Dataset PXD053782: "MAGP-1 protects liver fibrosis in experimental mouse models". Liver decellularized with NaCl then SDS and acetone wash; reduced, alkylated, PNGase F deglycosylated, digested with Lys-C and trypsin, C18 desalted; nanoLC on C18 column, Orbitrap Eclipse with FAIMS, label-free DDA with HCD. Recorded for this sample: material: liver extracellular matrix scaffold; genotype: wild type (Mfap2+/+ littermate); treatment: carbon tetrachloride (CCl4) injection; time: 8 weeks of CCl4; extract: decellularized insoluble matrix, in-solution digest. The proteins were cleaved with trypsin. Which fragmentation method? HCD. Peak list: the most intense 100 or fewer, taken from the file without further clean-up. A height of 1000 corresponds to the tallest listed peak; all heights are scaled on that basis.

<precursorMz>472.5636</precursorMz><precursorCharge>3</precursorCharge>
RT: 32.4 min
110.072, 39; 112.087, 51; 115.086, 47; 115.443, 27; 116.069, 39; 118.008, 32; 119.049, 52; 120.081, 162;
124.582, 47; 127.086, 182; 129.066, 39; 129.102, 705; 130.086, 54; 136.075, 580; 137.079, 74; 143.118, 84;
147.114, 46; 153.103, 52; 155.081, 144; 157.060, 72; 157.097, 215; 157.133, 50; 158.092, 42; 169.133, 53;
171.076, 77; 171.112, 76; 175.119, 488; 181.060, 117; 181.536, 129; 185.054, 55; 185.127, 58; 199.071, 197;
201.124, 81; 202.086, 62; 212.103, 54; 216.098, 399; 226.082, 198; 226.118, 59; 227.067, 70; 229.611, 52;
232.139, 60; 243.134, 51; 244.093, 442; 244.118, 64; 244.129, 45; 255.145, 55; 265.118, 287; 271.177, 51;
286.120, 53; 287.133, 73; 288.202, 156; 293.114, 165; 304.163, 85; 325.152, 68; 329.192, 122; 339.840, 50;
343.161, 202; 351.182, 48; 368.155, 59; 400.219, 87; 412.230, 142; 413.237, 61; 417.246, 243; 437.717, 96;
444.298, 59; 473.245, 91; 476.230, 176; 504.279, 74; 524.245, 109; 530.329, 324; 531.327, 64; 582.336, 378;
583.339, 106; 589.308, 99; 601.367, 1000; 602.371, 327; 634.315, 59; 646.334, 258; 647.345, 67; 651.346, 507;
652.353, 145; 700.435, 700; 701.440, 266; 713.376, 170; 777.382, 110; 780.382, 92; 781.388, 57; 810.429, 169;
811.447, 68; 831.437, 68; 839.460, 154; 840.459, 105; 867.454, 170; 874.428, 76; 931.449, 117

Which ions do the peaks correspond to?
175.12 -> y1, 329.19 -> y3, 476.23 -> y4, 589.31 -> y5, 646.33 -> y6, 777.38 -> y7, 874.43 -> y8, 437.72 -> y8++, 931.45 -> y9, 157.10 -> b2, 244.13 -> b3, 158.09 -> y1-NH3, 255.15 -> y2-NH3, 412.23 -> y4-CH4SO, 582.34 -> y6-CH4SO, 713.38 -> y7-CH4SO, 810.43 -> y8-CH4SO, 867.45 -> y9-CH4SO, 226.12 -> b3-H2O, 524.25 -> b7-H2O, 129.10 -> a2, 212.10 -> int(GPG), 286.12 -> int(GPM), 112.09 -> imm(R-NH3), 413.24 -> y4-CH4SO M+1, 583.34 -> y6-CH4SO M+1

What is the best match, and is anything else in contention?
GVSSGPGPMGLM[Oxidation]GPR
Match probability: 99%
Likely also present: NEVALLER (2+), giving 244.09 -> b2, 304.16 -> y2, 343.16 -> b3, 417.25 -> y3, 530.33 -> y4, 601.37 -> y5, 700.44 -> y6